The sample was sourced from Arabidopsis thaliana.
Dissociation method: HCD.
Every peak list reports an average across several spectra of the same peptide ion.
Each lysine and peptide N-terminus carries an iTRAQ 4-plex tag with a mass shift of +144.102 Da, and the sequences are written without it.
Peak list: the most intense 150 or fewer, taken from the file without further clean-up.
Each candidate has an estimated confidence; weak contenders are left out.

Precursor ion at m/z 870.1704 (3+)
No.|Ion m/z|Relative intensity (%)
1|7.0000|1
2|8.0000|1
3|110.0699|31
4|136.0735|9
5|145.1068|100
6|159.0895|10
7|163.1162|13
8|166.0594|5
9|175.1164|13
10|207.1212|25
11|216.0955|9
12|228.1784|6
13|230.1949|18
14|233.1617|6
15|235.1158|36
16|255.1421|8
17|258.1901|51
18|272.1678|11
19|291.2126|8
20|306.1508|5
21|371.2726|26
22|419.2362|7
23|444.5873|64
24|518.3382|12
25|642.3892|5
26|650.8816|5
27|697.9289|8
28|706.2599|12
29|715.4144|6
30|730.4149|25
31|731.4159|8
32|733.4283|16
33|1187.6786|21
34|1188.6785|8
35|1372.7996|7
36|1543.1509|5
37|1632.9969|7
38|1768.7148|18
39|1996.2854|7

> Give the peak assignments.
[(175.1164, "y1 +R"), (272.1678, "y2 +P"), (419.2362, "y3 +F"), (730.4149, "y6 +PLT"), (1187.6786, "y9 +GQK"), (650.8816, "y10^2 +L"), (258.1901, "b1 +I"), (371.2726, "b2 +I"), (518.3382, "b3 +F"), (733.4283, "b5 +TN"), (255.1421, "y2-17"), (715.4144, "b5-18"), (230.1949, "a1"), (207.1212, "int(PH-28)"), (216.0955, "int(TN)"), (235.1158, "int(PH)"), (306.1508, "int(PHA)"), (110.0699, "imm(H)"), (145.1068, "cleaved tag"), (731.4159, "y6 13C"), (1188.6785, "y9 13C")]

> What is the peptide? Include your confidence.
IIFTNVGNPHALGQKPLTFPR [confident]

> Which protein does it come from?
Glutamate--glyoxylate aminotransferase 1 (GGAT1, Q9LR30), residues 40 to 60; number of other genes with the same peptide: 1.

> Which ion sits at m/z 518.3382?
m/z 518.3382, ion b3, the first 3 residues (IIF), charge 1+.

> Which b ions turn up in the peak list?
b1, b2, b3 and b5.